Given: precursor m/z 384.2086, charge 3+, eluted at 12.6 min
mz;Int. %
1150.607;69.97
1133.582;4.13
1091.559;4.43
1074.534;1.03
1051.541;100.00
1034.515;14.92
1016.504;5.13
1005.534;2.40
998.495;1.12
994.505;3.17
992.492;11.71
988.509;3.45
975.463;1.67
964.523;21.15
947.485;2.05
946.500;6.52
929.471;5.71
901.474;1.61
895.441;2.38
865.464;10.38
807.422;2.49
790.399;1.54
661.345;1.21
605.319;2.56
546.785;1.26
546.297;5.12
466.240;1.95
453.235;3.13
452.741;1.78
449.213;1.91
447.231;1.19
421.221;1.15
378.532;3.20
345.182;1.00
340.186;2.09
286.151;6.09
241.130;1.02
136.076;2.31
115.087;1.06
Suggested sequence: REYRGQRSV
Estimated probability: 99%
Runners-up: n/a
Modified residues: none; Elemental formula: C47H79N19O15; Share of listed intensity explained: 40%; Backbone bonds with an ion: 6 of 8; Order not shown by the fragments: G5-Q6, S8-V9
Fragment assignments: [(1150.61, "prec+"), (865.46, "y7+"), (946.50, "b7+"), (286.15, "b2+"), (929.47, "b7-NH3+"), (1016.50, "b8-NH3+"), (546.30, "y5+"), (378.53, "prec-NH3+++"), (994.51, "y8+"), (605.32, "b4+"), (136.08, "imm(Y)"), (449.21, "b3+"), (790.40, "b6+"), (421.22, "a3+")]

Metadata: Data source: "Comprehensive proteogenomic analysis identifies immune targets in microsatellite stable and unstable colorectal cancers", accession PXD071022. The sample was prepared from Homo sapiens. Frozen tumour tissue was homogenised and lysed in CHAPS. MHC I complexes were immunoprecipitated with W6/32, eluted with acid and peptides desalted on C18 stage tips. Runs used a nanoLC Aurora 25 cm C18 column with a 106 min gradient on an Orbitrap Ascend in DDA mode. Undigested sample; no protease applied. The mass spectrometer used for acquisition was Orbitrap Ascend.